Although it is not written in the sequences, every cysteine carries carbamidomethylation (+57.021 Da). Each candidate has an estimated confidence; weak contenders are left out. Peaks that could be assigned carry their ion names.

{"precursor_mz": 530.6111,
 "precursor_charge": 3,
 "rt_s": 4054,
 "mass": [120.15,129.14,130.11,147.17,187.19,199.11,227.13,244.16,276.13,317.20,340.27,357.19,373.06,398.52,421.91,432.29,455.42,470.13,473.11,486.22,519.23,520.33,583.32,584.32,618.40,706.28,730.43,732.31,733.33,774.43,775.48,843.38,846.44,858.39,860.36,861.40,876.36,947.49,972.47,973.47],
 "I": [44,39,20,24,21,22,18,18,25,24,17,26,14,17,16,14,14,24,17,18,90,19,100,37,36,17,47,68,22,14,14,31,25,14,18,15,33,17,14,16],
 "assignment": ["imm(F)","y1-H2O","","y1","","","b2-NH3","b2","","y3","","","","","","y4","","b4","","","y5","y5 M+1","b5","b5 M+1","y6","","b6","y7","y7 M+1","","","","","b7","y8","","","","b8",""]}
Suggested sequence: KDPELFQNVSDGLK (confident)
Chemical formula: C70H112N18O24 | Share of listed intensity explained: 62% | Bond coverage: 10 of 13 | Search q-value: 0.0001 | Protein match: EH domain-containing protein 1a isoform X1 (ehd1a, A0AC58H618) | Organism: Danio rerio | Stretches of unproven order: K1-D2, P3-E4, G12-L13

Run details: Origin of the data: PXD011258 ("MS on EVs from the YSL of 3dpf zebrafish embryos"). The sample was taken from Danio rerio. Conditions of this sample: material: extracellular vesicles. Proteins were proteolysed with trypsin. The spectra come from LTQ Orbitrap, and fragmentation was by HCD. Expect fragment mass errors of up to 0.5 m/z.